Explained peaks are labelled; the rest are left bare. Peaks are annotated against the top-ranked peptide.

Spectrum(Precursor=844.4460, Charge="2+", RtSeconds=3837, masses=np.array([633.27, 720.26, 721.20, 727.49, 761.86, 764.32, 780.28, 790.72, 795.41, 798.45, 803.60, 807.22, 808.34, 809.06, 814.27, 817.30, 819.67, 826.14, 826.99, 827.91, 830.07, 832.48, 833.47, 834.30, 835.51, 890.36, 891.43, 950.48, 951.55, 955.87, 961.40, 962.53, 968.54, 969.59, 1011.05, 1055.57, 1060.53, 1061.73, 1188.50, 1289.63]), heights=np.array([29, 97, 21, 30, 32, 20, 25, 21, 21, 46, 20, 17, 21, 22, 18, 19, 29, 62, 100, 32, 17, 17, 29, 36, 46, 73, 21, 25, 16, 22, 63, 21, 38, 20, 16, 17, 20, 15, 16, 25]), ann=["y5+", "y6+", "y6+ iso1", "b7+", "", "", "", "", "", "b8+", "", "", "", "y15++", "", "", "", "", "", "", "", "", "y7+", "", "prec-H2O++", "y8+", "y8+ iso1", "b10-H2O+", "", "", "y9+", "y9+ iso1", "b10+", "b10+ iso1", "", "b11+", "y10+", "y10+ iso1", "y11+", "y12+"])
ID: ATLLTQVAGLSEEEAR, probability 99%
Modified residues: none
Share of listed intensity explained: 55%
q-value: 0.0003
Stretches of unproven order: T2-L4, E12-R16

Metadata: Proteins were digested with trypsin. How were the ions fragmented? By CID. Fragment masses are of low resolution, good to about 0.5 m/z.